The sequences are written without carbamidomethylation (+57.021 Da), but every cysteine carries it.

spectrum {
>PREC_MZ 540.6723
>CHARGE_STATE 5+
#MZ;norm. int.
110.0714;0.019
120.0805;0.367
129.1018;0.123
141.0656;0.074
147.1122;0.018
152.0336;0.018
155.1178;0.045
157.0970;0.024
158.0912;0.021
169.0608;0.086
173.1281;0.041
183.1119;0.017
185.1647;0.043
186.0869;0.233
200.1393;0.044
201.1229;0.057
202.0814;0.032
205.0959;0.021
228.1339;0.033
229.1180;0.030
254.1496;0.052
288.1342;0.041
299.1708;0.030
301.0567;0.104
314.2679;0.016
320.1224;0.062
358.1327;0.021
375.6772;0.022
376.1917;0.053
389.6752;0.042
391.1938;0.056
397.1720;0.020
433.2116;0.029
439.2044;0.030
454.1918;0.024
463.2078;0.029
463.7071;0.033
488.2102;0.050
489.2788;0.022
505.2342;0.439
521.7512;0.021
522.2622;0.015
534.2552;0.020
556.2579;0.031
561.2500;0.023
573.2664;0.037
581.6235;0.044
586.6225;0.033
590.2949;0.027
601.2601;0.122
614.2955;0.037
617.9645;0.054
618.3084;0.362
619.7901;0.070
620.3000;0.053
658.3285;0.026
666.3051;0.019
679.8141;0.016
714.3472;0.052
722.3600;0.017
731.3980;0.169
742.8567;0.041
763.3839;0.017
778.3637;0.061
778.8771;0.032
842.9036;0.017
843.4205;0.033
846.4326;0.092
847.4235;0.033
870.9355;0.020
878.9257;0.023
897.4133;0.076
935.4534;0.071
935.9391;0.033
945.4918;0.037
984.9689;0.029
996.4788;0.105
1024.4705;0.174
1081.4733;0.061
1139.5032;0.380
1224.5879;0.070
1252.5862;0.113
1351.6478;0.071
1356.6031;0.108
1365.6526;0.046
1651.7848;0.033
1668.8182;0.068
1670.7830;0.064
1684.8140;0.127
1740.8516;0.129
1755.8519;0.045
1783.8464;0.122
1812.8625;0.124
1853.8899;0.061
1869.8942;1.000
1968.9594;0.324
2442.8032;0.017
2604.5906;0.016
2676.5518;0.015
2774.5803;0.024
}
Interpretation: ANIDGFLVGGASLKPEFVDIINSRE, carrying a calcium ion in place of two protons (+37.947 Da) at an undetermined site
Estimated confidence: 90%
Observed mass: 2698.325 Da
Assignments:
- 120.0805: imm F
- 129.1018: int VG-CO
- 157.0970: int VG
- 158.0912: a_2
- 169.0608: b_2-NH3
- 173.1281: int SL-CO
- 183.1119: int SL-H2O
- 186.0869: b_2
- 200.1393: int NI-CO
- 201.1229: int SL
- 202.0814: int NS
- 205.0959: int GF
- 228.1339: int NI
- 229.1180: int ID
- 299.1708: b_3
- 320.1224: int DGF
- 391.1938: y_3
- 397.1720: b_4-NH3
- 454.1918: b_5-NH3
- 488.2102: y_4-NH3
- 505.2342: y_4
- 601.2601: b_6-NH3
- 618.3084: y_5
- 714.3472: b_7-NH3
- 731.3980: y_6
- 742.8567: y_12 2+
- 842.9036: y_14 2+
- 846.4326: y_7
- 935.4534: y_17 2+
- 945.4918: y_8
- 984.9689: b_19 2+
- 1356.6031: y_11
- 1684.8140: y_14
- 1755.8519: y_15
- 1812.8625: y_16
- 1853.8899: b_18
- 1869.8942: y_17
- 1968.9594: b_19

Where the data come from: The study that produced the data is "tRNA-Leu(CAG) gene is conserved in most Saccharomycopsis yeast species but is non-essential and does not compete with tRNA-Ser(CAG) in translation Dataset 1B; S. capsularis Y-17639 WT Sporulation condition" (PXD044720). The sample was sourced from Saccharomycopsis capsularis. Cells from YM agar (25 °C, 24 days) lysed and digested with LysC/trypsin using Preomics iST kit, with or without iST fractionation; C18 nanoLC, 60 or 180 min gradient, Q Exactive DDA top-12 HCD. Sample details: strain: Y-17639; genotype: wild type; material: cells; medium: YM agar; time: 24 days; condition: sporulation. Protein cleavage by trypsin. Mass spectrometer: Q Exactive. Peaks come from MaxQuant's processed lists, in which most multiply charged fragments are given as 1+.